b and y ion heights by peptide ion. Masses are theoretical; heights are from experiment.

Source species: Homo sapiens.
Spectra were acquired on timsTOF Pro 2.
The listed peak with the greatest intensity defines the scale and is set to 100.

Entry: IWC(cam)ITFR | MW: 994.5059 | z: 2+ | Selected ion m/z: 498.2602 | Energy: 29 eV
(423.235, 42) "y3+";
(460.201, 18) "b3+";
(536.319, 100) "y4+";
(696.350, 78) "y5+";
(882.429, 84) "y6+"
END

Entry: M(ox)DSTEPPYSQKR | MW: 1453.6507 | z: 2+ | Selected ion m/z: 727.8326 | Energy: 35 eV
(263.070, 17) "b2+";
(303.214, 28) "y2+";
(431.272, 27) "y3+";
(451.149, 20) "b4+";
(518.305, 6) "y4+";
(580.192, 34) "b5+";
(677.245, 16) "b6+";
(681.368, 20) "y5+";
(778.421, 16) "y6+";
(875.473, 100) "y7+";
(937.361, 20) "b8+";
(1004.516, 7) "y8+";
(1024.393, 13) "b9+";
(1105.564, 29) "y9+";
(1192.596, 15) "y10+";
(1307.623, 13) "y11+"
END

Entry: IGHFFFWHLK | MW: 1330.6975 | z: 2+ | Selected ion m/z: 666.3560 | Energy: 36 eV
(308.172, 11) "b3+";
(397.256, 100) "y3+";
(455.240, 41) "b4+";
(583.335, 41) "y4+";
(602.309, 42) "b5+";
(749.377, 33) "b6+";
(877.472, 41) "y6+";
(935.456, 29) "b7+";
(1024.540, 33) "y7+";
(1072.515, 28) "b8+";
(1161.599, 37) "y8+"
END

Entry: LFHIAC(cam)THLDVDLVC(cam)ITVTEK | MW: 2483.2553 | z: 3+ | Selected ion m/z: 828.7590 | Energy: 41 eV
(261.160, 55) "b2+";
(377.203, 59) "y3+";
(398.219, 36) "b3+";
(476.271, 55) "y4+";
(490.742, 38) "b8++";
(547.284, 84) "b9++";
(577.319, 43) "y5+";
(604.798, 56) "b10++";
(654.332, 94) "b11++";
(690.403, 91) "y6+";
(711.845, 30) "b12++";
(742.370, 100) "b6+";
(768.387, 16) "b13++";
(817.922, 62) "b14++";
(850.434, 51) "y7+";
(949.502, 19) "y8+";
(980.477, 29) "b8+";
(1044.029, 61) "y18++";
(1054.537, 35) "b18++";
(1062.586, 56) "y9+";
(1177.613, 55) "y10+";
(1276.682, 35) "y11+";
(1535.767, 22) "b13+"
END

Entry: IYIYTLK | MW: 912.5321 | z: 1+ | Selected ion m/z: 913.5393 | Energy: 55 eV
(277.155, 41) "b2+";
(361.245, 37) "y3+";
(390.239, 75) "b3+";
(524.308, 27) "y4+";
(553.302, 100) "b4+";
(637.392, 40) "y5+";
(654.350, 32) "b5+";
(800.455, 47) "y6+"
END

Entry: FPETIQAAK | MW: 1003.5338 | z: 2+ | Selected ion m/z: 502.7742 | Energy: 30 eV
(374.171, 22) "b3+";
(417.246, 100) "y4+";
(530.330, 59) "y5+";
(588.303, 19) "b5+";
(631.377, 34) "y6+";
(716.361, 31) "b6+";
(760.420, 21) "y7+"
END

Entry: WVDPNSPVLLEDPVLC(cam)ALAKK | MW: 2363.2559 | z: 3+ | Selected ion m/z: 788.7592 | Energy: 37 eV
(275.208, 69) "y2+";
(286.155, 52) "b2+";
(346.245, 79) "y3+";
(402.244, 73) "y7++";
(459.329, 47) "y4+";
(500.305, 81) "y9++";
(530.366, 52) "y5+";
(557.818, 63) "y10++";
(612.278, 76) "b5+";
(678.881, 63) "y12++";
(690.397, 87) "y6+";
(699.310, 50) "b6+";
(803.481, 100) "y7+";
(833.484, 50) "y15++";
(895.431, 40) "b8+";
(902.549, 56) "y8+";
(999.602, 50) "y9+";
(1008.515, 68) "b9+";
(1040.061, 65) "y19++";
(1114.629, 51) "y10+";
(1121.599, 36) "b10+";
(1243.672, 86) "y11+";
(1250.642, 47) "b11+";
(1365.668, 51) "b12+"
END

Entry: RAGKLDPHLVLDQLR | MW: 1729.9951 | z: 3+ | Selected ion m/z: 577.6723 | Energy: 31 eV
(288.203, 17) "y2+";
(416.262, 14) "y3+";
(438.246, 16) "b8++";
(494.788, 20) "b9++";
(497.296, 16) "y8++";
(526.346, 12) "b5+";
(531.289, 12) "y4+";
(544.322, 17) "b10++";
(545.822, 39) "y9++";
(641.373, 100) "b6+";
(644.373, 37) "y5+";
(658.378, 16) "b12++";
(738.426, 9) "b7+";
(743.441, 20) "y6+";
(856.525, 41) "y7+";
(875.485, 13) "b8+";
(993.584, 8) "y8+";
(1205.664, 5) "y10+"
END

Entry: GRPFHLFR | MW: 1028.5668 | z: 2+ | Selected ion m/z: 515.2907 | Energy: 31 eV
(322.187, 35) "y2+";
(435.271, 29) "y3+";
(458.251, 27) "b4+";
(572.330, 26) "y4+";
(595.310, 14) "b5+";
(708.394, 13) "b6+";
(719.399, 23) "y5+";
(816.452, 100) "y6+";
(855.462, 27) "b7+"
END

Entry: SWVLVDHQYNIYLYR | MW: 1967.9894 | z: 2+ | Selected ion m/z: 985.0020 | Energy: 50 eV
(373.187, 94) "b3+";
(451.266, 19) "y3+";
(486.271, 100) "b4+";
(585.340, 32) "b5+";
(614.330, 98) "y4+";
(700.366, 62) "b6+";
(837.425, 82) "b7+";
(965.484, 61) "b8+";
(1004.520, 42) "y7+";
(1132.579, 95) "y8+";
(1242.590, 18) "b10+";
(1269.637, 67) "y9+";
(1355.674, 42) "b11+";
(1384.664, 22) "y10+"
END

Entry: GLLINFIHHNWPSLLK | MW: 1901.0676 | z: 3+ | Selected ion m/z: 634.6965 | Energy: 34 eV
(373.281, 26) "y3+";
(497.777, 45) "y8++";
(557.366, 61) "y5+";
(622.849, 32) "y10++";
(696.383, 8) "y11++";
(743.445, 31) "y6+";
(753.404, 78) "y12++";
(809.946, 100) "y13++";
(857.488, 35) "y7+";
(866.488, 37) "y14++";
(878.488, 41) "b15++";
(994.547, 12) "y8+";
(1131.606, 9) "y9+";
(1159.637, 10) "b10+"
END